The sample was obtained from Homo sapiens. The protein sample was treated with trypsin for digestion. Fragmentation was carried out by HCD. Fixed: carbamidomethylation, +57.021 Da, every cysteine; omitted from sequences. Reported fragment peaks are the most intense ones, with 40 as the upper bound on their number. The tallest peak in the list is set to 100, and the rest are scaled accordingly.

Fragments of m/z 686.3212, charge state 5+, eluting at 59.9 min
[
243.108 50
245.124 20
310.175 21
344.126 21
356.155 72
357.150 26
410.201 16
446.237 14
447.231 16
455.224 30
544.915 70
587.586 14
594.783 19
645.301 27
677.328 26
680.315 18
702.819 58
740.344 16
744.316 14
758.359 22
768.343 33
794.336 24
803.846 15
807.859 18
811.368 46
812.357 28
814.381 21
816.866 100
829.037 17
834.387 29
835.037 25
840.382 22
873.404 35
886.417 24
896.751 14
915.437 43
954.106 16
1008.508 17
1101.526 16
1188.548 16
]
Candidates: {"[Acetyl]-ANQVNGNAVQLKEEEEPMDTSSVTHTEHYK": "almost certain, 99%"}
Modified residues: acetylation on the N-terminus
Elemental formula: C143H223N41O55S
Calculated monoisotopic mass: 3426.5634 Da
Protein: Heterogeneous nuclear ribonucleoprotein R (HNRNPR, O43390)
Location: 2-31
Observed mass: 3426.570 Da
Matched peaks: {"y2": 310.175, "y3": 447.231, "y5": 677.328, "y6": 814.381, "y7": 915.437, "y9": 1101.526, "y10": 1188.548, "y10^2": 594.783, "y11^2": 645.301, "y12^2": 702.819, "y13^2": 768.343, "y14^2": 816.866, "y14^3": 544.915, "y23^3": 896.751, "b3": 356.155, "b4": 455.224, "b8": 811.368, "y14-18^2": 807.859, "b8-17": 794.336, "internal-NQ": 243.108, "internal-PMD": 344.126, "internal-NGNA": 357.150}